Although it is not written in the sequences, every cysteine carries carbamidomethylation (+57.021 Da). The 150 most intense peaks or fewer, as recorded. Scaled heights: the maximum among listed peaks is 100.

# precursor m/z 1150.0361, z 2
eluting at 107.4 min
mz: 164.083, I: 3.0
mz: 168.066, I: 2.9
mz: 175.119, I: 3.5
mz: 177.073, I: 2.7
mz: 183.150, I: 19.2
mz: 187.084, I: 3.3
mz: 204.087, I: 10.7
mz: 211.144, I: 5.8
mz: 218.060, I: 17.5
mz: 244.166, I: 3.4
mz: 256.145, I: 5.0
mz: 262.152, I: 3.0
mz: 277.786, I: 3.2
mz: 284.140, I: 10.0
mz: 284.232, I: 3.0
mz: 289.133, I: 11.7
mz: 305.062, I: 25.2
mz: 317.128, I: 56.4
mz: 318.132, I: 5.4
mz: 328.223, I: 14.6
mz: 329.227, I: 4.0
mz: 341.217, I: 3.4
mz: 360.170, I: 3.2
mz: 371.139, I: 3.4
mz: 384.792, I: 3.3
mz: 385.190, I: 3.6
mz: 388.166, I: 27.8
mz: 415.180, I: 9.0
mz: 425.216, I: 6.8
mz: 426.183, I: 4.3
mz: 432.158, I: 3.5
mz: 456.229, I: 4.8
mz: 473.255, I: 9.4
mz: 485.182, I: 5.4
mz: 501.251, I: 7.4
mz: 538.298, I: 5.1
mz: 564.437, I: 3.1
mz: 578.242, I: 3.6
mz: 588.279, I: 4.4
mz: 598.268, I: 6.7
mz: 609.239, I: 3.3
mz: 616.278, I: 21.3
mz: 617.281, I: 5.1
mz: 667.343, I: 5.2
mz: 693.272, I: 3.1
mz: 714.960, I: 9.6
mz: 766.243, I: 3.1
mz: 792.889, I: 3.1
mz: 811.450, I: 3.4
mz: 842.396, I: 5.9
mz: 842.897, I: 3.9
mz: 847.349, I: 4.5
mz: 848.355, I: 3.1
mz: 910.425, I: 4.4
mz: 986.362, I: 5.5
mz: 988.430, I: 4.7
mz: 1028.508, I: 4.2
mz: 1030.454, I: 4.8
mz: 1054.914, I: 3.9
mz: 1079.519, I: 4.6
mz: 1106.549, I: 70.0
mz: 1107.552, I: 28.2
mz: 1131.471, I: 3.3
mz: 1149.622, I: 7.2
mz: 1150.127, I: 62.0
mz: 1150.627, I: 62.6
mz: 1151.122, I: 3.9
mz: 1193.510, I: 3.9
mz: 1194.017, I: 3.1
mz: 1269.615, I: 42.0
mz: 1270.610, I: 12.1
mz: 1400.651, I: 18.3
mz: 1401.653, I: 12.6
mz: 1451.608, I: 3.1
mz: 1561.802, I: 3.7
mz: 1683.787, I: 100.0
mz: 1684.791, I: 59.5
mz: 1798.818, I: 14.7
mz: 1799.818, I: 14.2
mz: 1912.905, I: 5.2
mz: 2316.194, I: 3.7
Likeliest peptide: CGVALDPWMYPVNEELYSR
Probability correct: 99%
PTMs: only the fixed ones | Matched intensity: 64% | Backbone bonds with an ion: 14 of 18 | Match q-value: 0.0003 | Protein: Platelet-activating factor acetylhydrolase (Pla2g7, Q60963) | Protein's organism: Mus musculus
Identified fragments: y1 175.12, b2 218.06, internal PW-CO 256.15, y2 262.15, internal PW 284.14, a3 289.13, b3 317.13, b3 M+1 318.13, internal GVAL 341.22, a4 360.17, b4 388.17, internal PWM 415.18, y3 425.22, a5 473.26, b5 501.25, y4 538.30, internal PWMY 578.24, a6 588.28, b6-H2O 598.27, b6 616.28, b6 M+1 617.28, y5 667.34, y13²⁺ 842.40, y13²⁺ M+1 842.90, y7 910.43, b9 1030.45, y9 1106.55, y9 M+1 1107.55, b10 1193.51, y10 1269.62, y10 M+1 1270.61, y11 1400.65, y11 M+1 1401.65, y13 1683.79, y13 M+1 1684.79, y14 1798.82, y14 M+1 1799.82

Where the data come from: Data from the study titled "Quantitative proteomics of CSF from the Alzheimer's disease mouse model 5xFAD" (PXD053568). This sample is of Mus musculus origin. Conditions of this sample: material: cerebrospinal fluid. Proteins were subjected to digestion with trypsin. Fragment spectra were generated by HCD and measured on Q Exactive HF.